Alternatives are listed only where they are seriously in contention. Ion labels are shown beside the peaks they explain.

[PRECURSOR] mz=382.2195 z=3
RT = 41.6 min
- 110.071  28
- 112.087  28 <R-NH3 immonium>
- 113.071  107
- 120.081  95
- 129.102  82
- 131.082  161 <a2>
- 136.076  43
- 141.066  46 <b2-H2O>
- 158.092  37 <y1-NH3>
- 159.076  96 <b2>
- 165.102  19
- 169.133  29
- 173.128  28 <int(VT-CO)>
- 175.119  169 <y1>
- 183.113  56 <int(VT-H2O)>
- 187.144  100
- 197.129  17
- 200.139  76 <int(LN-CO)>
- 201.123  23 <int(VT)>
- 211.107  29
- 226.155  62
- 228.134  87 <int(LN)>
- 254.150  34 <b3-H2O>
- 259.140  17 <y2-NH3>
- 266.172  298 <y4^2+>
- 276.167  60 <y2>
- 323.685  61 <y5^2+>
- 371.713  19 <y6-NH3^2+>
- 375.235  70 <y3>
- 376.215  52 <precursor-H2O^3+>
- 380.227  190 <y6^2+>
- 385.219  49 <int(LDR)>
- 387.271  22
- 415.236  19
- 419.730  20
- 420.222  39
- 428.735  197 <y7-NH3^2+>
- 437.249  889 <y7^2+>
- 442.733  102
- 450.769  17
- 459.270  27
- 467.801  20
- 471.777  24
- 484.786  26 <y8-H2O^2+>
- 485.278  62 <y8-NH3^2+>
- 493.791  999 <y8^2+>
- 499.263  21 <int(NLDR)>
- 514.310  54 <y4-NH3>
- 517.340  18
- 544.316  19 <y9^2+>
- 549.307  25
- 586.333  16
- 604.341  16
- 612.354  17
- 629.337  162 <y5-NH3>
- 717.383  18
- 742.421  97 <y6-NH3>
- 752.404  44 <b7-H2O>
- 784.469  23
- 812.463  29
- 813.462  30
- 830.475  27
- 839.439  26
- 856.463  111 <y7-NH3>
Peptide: GTLNLDRVTR - 0.99
PTMs: none
Theoretical neutral mass: 1143.6360 Da
Precursor mass error: +0.6 ppm
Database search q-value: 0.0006
From protein: Fatty acid synthase (FASN, P49327)
Protein positions: 1998-2007
Species: Homo sapiens

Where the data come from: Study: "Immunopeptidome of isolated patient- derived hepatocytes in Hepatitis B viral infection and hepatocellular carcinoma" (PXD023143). The specimen is from Homo sapiens. Recorded for this sample: extract: HLA-I bound peptides (immunoprecipitation). Digestion protocol: none (no protease). Fragmentation was carried out by HCD, with Orbitrap Fusion Lumos as the instrument.